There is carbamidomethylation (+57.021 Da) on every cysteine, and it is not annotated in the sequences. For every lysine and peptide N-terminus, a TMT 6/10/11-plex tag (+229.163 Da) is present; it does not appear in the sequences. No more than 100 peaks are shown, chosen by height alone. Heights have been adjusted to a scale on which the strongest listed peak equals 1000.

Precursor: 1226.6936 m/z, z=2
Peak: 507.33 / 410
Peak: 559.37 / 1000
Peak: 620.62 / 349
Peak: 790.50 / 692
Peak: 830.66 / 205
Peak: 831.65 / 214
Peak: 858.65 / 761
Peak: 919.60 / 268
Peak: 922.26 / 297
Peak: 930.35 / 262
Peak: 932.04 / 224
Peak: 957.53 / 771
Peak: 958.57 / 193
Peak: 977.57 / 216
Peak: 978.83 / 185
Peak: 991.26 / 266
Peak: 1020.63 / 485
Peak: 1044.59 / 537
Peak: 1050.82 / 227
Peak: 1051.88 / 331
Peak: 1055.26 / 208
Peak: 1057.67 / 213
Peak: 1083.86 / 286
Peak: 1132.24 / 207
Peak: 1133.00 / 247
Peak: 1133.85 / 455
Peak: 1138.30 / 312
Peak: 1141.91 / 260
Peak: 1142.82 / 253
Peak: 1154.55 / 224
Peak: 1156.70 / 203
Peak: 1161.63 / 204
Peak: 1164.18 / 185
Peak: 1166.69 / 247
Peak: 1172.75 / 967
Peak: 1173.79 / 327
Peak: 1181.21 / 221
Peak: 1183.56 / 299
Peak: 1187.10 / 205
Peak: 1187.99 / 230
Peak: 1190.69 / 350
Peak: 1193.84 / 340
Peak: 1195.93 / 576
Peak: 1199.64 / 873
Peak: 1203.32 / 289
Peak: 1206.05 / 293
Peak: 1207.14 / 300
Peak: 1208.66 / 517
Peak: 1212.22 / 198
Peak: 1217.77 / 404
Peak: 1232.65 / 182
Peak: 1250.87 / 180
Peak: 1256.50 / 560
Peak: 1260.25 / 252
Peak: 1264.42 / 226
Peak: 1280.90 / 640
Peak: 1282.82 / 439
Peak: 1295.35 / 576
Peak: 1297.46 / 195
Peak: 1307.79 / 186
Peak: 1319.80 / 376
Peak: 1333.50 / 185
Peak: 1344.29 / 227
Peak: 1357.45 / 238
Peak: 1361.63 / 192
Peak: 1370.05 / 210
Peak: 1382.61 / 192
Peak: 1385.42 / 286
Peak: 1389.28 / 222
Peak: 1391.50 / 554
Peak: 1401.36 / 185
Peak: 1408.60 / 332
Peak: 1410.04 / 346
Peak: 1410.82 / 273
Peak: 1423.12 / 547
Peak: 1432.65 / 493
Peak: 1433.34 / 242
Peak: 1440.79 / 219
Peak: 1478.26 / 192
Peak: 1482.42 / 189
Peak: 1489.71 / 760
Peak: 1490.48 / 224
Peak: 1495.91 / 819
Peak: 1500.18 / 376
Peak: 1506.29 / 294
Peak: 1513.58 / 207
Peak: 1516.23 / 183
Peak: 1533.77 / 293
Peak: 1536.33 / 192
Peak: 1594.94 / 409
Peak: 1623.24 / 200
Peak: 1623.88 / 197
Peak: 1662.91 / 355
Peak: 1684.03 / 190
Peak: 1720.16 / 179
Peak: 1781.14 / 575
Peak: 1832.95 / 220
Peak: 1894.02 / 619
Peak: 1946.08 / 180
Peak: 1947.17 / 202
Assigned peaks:
- y2 +MK, 507.33
- y3 +I, 620.62
- y5 +GI, 790.50
- y6 +E, 919.60
- y7 +T, 1020.63
- y8 +L, 1133.85
- y9 +F, 1280.90
- y11 +SQ, 1495.91
- y12 +V, 1594.94
- y14 +GE, 1781.14
- y15 +I, 1894.02
- b3 +ITD, 559.37
- b6 +IGE, 858.65
- b7 +V, 957.53
- b8 +S, 1044.59
- b9 +Q, 1172.75
- b10 +F, 1319.80
- b12 +LT, 1533.77
- b13 +E, 1662.91
- b15 +GI, 1832.95
- b16 +I, 1946.08
- p-H2O^2+, 1217.77
- b7 isotope, 958.57
- b9 isotope, 1173.79
- b16 isotope, 1947.17
Plausible peptides:
* ITDIGEVSQFLTEGIIMK (confidence 0.99)
Modifications: only the fixed ones
Formula: C105[13C]8H188N22[15N]2O33S
Monoisotopic mass: 2451.3700 Da
Error: +1.1 ppm
Explained intensity: 37%
Measured neutral mass: 2451.373 Da

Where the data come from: Organism: Homo sapiens. Digestion was done with trypsin. Instrument: Orbitrap Fusion (fragmentation by CID). Low-resolution MS/MS; allow 0.5 m/z on fragment masses.